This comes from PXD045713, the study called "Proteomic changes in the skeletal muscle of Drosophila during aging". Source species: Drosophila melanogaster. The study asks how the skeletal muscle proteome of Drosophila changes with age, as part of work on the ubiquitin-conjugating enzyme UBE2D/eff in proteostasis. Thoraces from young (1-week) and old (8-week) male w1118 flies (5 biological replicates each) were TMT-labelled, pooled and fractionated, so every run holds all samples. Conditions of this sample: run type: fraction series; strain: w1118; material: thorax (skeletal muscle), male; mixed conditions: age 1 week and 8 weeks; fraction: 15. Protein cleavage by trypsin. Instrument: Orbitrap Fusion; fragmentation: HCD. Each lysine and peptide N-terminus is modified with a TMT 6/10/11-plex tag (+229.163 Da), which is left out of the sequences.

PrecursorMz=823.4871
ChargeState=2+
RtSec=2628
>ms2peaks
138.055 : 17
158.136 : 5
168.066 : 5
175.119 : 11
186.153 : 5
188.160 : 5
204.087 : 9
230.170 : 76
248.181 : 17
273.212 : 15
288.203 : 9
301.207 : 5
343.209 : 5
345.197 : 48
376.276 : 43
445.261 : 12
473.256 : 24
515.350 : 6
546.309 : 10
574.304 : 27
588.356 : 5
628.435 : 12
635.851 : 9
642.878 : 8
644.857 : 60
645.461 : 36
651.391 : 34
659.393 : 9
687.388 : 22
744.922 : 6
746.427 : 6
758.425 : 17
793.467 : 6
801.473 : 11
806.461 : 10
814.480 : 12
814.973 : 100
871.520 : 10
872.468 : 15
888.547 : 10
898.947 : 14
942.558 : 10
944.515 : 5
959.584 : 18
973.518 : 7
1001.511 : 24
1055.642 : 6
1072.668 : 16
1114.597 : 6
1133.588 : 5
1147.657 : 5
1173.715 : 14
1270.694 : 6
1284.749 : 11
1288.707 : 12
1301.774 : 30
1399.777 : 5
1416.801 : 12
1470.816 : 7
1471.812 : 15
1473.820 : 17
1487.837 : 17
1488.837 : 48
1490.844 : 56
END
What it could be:
1) DQTLANELRK (confidence 99%)
PTMs: only the fixed ones
Molecular formula: C65[13C]8H126N18[15N]2O22
Mass error: +1.9 ppm
Cleavages seen: 9 of 9
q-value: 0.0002
Order taken from the database: none
Matched peaks:
  230.170 cleaved tag
  345.197 b1
  376.276 y1
  445.261 a2
  473.256 b2
  515.350 y2-NH3
  546.309 a3
  574.304 b3
  628.435 y3-NH3
  635.851 b9(2+)
  642.878 y9-NH3(2+)
  645.461 y3
  651.391 y9(2+)
  659.393 a4
  687.388 b4
  758.425 b5
  814.480 p-H2O(2+)
  814.973 p-NH3(2+)
  871.520 y5-NH3
  872.468 b6
  888.547 y5
  942.558 y6-NH3
  959.584 y6
  973.518 a7
  1001.511 b7
  1055.642 y7-NH3
  1072.668 y7
  1114.597 b8
  1173.715 y8
  1270.694 b9
  1284.749 y9-NH3
  1301.774 y9